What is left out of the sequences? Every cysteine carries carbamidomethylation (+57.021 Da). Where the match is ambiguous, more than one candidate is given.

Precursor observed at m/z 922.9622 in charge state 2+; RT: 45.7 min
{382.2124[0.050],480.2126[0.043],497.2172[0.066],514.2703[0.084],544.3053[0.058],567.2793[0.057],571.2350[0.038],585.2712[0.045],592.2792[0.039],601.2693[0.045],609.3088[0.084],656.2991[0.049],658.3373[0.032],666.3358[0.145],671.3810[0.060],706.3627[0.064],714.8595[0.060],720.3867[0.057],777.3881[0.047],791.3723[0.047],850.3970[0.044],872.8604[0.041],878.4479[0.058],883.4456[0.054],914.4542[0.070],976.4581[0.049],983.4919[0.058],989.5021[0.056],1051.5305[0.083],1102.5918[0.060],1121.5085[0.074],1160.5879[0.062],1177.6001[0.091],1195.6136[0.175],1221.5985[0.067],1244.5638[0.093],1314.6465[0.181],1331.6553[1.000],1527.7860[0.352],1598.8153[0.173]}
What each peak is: y5 = 514.2703, y11 = 1221.5985, b9 = 989.5021, b10 +L = 1102.5918, b11++ +D = 609.3088, b12 +N = 1331.6553, b12++ = 666.3358, b13++ +P = 714.8595, b14 +V = 1527.7860, b15 +A = 1598.8153, y9-NH3 = 976.4581, b7-NH3 = 720.3867, b12-NH3 = 1314.6465, p-NH3++ = 914.4542
Candidate: GPLENLLDHLDNPVANN, almost certain
Mods: none
Cleavages seen: 8 of 16
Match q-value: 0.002
Protein match: Chlorophyll a-b binding protein 3, chloroplastic (LHCB3, Q9S7M0)
Residues: 237-253
Neutral mass: 1843.910 Da
Cleavage: one end was not made by the enzyme
Order taken from the database: G1-L6, L7-H9

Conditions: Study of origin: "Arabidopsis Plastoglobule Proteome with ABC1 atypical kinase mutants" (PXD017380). Material from Arabidopsis thaliana was analysed. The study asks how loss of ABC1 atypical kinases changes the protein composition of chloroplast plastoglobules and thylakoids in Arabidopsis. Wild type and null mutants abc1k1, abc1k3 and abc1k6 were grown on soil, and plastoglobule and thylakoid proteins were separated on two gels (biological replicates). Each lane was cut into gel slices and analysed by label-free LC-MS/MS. Recorded for this sample: strain: Col-0; time: 2.5 weeks growth; medium: soil, 16 hour photoperiod. The sample was digested using trypsin. The mass spectrometer was Q Exactive.